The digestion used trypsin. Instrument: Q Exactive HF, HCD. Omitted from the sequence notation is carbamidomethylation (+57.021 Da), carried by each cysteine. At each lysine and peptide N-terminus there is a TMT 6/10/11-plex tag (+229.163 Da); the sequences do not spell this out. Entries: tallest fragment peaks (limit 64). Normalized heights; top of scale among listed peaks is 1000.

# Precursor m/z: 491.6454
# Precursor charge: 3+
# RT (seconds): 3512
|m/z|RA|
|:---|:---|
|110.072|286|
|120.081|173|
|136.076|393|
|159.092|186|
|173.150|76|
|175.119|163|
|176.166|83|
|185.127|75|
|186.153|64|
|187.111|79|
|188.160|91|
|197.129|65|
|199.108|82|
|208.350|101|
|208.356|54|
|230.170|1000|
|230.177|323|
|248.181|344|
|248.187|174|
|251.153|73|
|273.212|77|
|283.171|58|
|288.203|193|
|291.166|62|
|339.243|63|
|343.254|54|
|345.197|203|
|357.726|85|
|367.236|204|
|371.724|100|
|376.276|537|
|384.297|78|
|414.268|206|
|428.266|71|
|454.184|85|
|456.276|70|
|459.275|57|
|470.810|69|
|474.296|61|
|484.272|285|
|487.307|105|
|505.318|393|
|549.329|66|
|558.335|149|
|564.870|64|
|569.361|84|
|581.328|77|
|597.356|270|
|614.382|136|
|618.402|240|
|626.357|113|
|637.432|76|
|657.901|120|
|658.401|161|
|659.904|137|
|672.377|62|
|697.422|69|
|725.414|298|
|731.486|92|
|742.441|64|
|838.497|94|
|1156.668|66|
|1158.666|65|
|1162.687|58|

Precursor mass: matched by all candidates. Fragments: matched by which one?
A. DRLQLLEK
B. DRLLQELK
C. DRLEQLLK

Candidate A: DRLQLLEK.

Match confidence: near certain, 99%
Fragment ions:
230.17 → intact tag
376.28 → y1
505.32 → y2
725.41 → b4-NH3
484.27 → b2-NH3
597.36 → b3-NH3
618.40 → y3
345.20 → b1
614.38 → b3
487.31 → y2-H2O
371.72 → b4^2
838.50 → b5-NH3
731.49 → y4
251.15 → b2^2
428.27 → b5^2
549.33 → b7^2
742.44 → b4
564.87 → y7^2